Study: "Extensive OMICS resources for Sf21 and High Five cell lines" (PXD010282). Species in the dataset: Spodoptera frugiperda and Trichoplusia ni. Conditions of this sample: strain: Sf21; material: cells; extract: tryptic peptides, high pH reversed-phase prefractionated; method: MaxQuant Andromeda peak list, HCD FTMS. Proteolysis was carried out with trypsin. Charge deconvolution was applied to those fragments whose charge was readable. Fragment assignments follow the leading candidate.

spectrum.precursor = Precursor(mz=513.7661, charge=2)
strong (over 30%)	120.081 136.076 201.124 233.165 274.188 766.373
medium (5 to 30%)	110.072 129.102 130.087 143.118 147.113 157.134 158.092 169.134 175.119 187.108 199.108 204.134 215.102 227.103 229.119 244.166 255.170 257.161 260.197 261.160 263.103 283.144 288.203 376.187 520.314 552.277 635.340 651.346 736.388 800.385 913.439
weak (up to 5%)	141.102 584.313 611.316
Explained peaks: 175.12: y(1) +R, 274.19: y(2) +V, 552.28: y(4) +YD, 651.35: y(5) +V, 766.37: y(6) +D, 913.44: y(7) +F, 261.16: b(2) +LF, 376.19: b(3) +D, 158.09: y(1)-NH3, 257.16: y(2)-NH3, 233.17: a(2), 187.11: int(DV-CO), 215.10: int(DV), 263.10: int(FD), 120.08: imm(F), 136.08: imm(Y)
Suggested sequence: LFDVYDVR
Est. probability: 99%
Alternatives: none close
Mods: none; Calculated monoisotopic mass: 1025.5182 Da; Precursor error: -0.5 ppm; Bonds covered: 6 of 7; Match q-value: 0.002; Observed mass: 1025.518 Da; Order taken from the database: Y5-D6